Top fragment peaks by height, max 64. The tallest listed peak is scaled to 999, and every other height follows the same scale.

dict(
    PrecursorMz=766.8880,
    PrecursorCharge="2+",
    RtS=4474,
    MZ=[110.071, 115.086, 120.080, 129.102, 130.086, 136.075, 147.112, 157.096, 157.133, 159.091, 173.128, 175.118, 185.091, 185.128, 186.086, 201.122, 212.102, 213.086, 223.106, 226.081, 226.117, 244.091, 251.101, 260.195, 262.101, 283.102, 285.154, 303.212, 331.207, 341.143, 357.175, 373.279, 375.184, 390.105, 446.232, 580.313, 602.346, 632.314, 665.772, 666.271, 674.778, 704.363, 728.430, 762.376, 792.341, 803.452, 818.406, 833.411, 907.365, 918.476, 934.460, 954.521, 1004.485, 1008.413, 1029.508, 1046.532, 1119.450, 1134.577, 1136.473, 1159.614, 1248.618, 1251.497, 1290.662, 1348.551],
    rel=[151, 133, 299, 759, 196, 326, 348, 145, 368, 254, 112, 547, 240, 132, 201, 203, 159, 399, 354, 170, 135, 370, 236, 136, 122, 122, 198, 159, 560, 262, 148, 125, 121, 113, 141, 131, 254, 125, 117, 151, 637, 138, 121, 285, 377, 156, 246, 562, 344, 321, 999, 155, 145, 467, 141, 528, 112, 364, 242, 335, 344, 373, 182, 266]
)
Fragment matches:
- y1, 147.112
- y2, 260.195
- y3, 373.279
- y6, 602.346
- y7, 762.376
- y8, 833.411
- y9, 934.460
- y11, 1134.577
- y12, 1248.618
- b2, 157.096
- b3, 285.154
- y1-NH3, 130.086
- a2, 129.102
- internal-C(+57.02)GGD, 390.105
Best match: VGQNSLTAC(+57.02)GGDLLK
Confidence: 99%
Mods: carbamidomethylation on C9
Share of listed intensity explained: 28%
Backbone bonds with an ion: 10 of 14
Source protein: Poly [ADP-ribose] polymerase (PARP2, A0A671WGA3)
Location: 226-240
Protein's organism: Sparus aurata

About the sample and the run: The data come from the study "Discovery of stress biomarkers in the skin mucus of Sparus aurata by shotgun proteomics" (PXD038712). The sample comes from Sparus aurata. Conditions of this sample: material: skin mucus; treatment: hypoxia. Proteolysis was carried out with trypsin. Mass spectrometer used: Q Exactive.